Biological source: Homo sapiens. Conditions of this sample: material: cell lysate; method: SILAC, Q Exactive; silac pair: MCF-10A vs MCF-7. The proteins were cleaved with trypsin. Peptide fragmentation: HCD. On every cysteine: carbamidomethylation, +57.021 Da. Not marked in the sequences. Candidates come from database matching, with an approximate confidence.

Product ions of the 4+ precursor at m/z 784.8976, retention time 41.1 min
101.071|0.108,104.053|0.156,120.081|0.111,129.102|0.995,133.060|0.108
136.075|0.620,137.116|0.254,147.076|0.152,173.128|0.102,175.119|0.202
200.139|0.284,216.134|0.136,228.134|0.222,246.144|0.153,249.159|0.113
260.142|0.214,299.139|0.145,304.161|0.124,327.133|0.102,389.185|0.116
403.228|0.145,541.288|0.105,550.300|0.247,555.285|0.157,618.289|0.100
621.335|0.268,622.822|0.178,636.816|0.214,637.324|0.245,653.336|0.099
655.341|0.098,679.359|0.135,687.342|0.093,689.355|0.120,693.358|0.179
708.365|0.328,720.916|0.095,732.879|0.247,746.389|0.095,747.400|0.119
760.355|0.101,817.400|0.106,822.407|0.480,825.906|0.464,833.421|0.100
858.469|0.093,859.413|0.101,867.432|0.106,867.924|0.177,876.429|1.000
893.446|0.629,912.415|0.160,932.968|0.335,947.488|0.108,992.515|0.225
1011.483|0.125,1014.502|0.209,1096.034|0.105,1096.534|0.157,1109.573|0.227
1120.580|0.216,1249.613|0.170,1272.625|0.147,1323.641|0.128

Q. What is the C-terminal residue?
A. R = arginine.

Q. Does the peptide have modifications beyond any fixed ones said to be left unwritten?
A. No.

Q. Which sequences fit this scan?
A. MKETQKSIYYITGESKEQVANSAFVER, very strong, 99%

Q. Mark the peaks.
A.
mz,ion
101.071,immonium Q
104.053,immonium M
120.081,immonium F
136.075,immonium Y
175.119,y1
200.139,int QV-28
216.134,int KS
228.134,int QV
260.142,b2
299.139,int YY-28
304.161,y2
327.133,int YY
389.185,b3
403.228,y3
550.300,y4
555.285,b9^2
618.289,b5
621.335,y5
636.816,b10^2
637.324,b10^2 13C
689.355,y12^2
693.358,b11^2
708.365,y6
732.879,y13^2
746.389,b6
817.400,y15-17^2
822.407,y7
825.906,y15^2
833.421,b7
867.432,y16-18^2
867.924,y16-17^2
876.429,y16^2
893.446,y8
932.968,y17^2
992.515,y9
1014.502,y18^2
1096.034,y19^2
1096.534,y19^2 13C
1109.573,b9
1120.580,y10
1249.613,y11
1272.625,b10

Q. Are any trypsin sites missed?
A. Missed cleavage count: 3; located after K2, K6 and K16.

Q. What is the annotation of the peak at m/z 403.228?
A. That's y3 at m/z 403.228, in other words the last 3 residues (VER), charge 1+.

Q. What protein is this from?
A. Heat shock protein HSP 90-beta (HSP90AB1, P08238), residues 476 to 502.

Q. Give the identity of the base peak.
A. The peak at m/z 876.429 is assigned to y16^2, which represents the last 16 residues (TGESKEQVANSAFVER), charge 2+.